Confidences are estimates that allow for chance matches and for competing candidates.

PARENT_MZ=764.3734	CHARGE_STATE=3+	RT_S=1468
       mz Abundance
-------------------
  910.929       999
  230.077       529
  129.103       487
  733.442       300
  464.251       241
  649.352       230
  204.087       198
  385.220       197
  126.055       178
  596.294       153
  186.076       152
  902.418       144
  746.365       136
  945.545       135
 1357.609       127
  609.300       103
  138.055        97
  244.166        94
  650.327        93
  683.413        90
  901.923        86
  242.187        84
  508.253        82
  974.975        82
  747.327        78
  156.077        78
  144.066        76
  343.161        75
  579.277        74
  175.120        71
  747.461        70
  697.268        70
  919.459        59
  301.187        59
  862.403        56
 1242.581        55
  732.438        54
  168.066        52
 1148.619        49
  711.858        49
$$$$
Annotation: y16^2+ at 910.929 | b2 at 230.077 | y1-H2O at 129.103 | y4 at 464.251 | y16-H2O^2+ M+1 at 902.418 | y2 at 244.166 | y16-H2O^2+ at 901.923 | internal LK at 242.187 | y17^2+ at 974.975 | b3 at 343.161 | y5 at 579.277 | y8 at 919.459 | y3 at 301.187 | y15^2+ at 862.403
Top candidate: DNLKPEGEFEGRPKDDYGPK
Confidence: highly likely
Formula: C100H151N27O35 | Monoisotopic mass: 2290.0866 Da | Matched intensity: 51% | Bonds covered: 9 of 19 | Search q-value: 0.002 | Order taken from the database: D1-N2, E6-R12, P13-D15, P19-K20

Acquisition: Taxonomy: Diaphorina citri. Measurement was carried out with no protease digestion. The data come from Orbitrap Fusion Lumos.